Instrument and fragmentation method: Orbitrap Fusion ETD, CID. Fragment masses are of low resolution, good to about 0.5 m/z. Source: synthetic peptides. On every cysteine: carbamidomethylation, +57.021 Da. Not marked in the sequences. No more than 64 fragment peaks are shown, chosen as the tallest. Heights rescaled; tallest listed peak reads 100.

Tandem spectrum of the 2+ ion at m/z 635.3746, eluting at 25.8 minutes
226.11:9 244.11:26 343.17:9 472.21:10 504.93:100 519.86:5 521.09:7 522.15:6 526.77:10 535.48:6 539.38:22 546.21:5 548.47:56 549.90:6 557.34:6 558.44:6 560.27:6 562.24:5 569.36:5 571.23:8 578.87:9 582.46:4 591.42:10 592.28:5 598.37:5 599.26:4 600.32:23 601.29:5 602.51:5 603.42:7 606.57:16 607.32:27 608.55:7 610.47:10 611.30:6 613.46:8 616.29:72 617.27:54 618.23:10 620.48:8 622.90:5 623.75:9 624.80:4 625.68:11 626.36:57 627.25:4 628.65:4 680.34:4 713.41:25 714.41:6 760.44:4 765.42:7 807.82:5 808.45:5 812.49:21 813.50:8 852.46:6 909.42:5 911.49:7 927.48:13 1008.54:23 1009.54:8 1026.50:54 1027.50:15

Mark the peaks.
244.11 is y2 +PK | 343.17 is y3 +V | 472.21 is y4 +E | 600.32 is y5 +K | 713.41 is y6 +L | 812.49 is y7 +V | 911.49 is y8 +V | 504.93 is y9^2 +P | 548.47 is y10^2 +S | 557.34 is b6 | 927.48 is b9 +LKE | 1026.50 is b10 +V | 226.11 is y2-H2O | 909.42 is b9-H2O | 539.38 is y10-H2O^2 or b6-H2O | 1008.54 is y9 or b10-H2O | 626.36 is prec-H2O^2 | 601.29 is y5 13C | 714.41 is y6 13C | 813.50 is y7 13C | 1027.50 is b10 13C

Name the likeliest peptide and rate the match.
* SSSPVVLKEVPK (confident)

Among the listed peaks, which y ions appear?
y2, y3, y4, y5, y6, y7, y8, y9 and y10.

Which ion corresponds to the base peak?
The peak at m/z 504.93 is assigned to y9^2, which represents the last 9 residues (PVVLKEVPK), charge 2+.

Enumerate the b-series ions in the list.
b6, b9 and b10.

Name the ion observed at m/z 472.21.
Peak m/z 472.21 -> y4: the last 4 residues (EVPK), charge 1+.